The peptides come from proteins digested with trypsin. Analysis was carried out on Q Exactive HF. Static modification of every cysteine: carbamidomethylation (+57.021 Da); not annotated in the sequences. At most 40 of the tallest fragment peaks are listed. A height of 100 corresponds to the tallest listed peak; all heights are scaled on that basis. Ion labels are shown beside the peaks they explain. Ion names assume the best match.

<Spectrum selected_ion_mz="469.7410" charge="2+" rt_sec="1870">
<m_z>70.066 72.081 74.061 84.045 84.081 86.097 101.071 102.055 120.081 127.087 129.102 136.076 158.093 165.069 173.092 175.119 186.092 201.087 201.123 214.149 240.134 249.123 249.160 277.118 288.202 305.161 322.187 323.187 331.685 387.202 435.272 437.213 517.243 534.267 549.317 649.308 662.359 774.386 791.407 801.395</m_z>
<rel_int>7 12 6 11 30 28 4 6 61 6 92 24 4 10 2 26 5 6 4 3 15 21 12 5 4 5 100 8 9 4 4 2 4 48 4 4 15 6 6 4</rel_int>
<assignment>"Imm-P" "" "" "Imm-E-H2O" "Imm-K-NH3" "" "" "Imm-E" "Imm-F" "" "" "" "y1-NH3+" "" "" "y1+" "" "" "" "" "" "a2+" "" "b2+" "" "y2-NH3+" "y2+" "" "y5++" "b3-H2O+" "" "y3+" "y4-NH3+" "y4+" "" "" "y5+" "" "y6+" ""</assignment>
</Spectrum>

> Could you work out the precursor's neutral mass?
937.467 Da, found by subtracting 1.00728 from the m/z and multiplying the difference by 2.

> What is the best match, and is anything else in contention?
FEKPDFR (almost certain, 99%)